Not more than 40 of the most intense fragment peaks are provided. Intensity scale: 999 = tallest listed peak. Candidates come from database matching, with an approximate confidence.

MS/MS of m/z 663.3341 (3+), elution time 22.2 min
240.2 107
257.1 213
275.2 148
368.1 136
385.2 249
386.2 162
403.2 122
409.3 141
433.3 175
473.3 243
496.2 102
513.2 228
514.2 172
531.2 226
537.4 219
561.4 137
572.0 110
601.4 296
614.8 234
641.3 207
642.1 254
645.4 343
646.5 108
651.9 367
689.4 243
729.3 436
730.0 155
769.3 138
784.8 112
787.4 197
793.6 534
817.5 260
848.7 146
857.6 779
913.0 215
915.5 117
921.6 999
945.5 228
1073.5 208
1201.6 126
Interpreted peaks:
  275.2 y(2)
  403.2 y(3)
  531.2 y(4)
  787.4 y(6)
  915.5 y(7)
  433.3 b(1)
  561.4 b(2)
  689.4 b(3)
  817.5 b(4)
  409.3 b(4)(2+)
  945.5 b(5)
  473.3 b(5)(2+)
  1073.5 b(6)
  537.4 b(6)(2+)
  1201.6 b(7)
  601.4 b(7)(2+)
  729.3 b(9)(2+)
  793.6 b(10)(2+)
  857.6 b(11)(2+)
  921.6 b(12)(2+)
  257.1 y(2)-H2O
  385.2 y(3)-H2O
  513.2 y(4)-H2O
  641.3 y(5)-H2O
Possible peptides:
#1 (tmtpro)-QQQQQQQQQQQQQ (0.99)
Molecular formula: C73[13C]7H131N27[15N]2O30
Calculated mass: 1986.9792 Da
Mass error: +0.6 ppm
Explained intensity: 70%
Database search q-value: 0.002
Precursor neutral mass: 1986.980 Da
Order not fixed by the main ion series: none

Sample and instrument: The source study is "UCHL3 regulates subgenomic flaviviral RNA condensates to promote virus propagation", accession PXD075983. organism=Homo sapiens. Biotin-labelled proteins captured on streptavidin magnetic beads, eluted by boiling, digested, TMT labelled, peptides fractionated; LC-MS/MS on Q Exactive Orbitrap. The sample: strain: HEK293; material: streptavidin pulldown of cell lysate; extract: biotinylated proteins (BASU proximity labelling, streptavidin enrichment); mixed conditions: ZIKV sfRNA-BoxB or control RNA motif, Zika virus or mock infection. The protease here was trypsin. Instrument used: Q Exactive HF. Fragmentation used: CID. The fragment scans are low resolution (about ±0.5 m/z).